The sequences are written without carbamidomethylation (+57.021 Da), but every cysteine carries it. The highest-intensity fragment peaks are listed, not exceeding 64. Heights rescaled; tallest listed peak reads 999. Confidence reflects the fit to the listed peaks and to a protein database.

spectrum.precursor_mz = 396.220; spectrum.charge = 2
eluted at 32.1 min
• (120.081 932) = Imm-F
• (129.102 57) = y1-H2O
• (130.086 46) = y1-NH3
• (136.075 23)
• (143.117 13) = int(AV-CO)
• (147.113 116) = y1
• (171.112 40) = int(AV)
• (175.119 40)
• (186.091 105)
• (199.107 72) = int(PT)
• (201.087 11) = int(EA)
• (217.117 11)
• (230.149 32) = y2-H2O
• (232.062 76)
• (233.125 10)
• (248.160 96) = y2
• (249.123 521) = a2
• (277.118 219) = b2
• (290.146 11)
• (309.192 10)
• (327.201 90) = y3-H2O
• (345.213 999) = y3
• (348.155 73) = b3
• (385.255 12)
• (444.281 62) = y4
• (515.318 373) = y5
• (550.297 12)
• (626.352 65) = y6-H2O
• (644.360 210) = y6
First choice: FEAVPTK
ID confidence: 0.99
Chemical formula: C37H58N8O11; Theoretical neutral mass: 790.4225 Da; Protein match: DEP domain-containing protein 7 (DEPDC7, Q96QD5); Protein positions: 108-114; Taxon: Homo sapiens

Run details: The origin of the sample is Homo sapiens. Note that fragmentation was by HCD.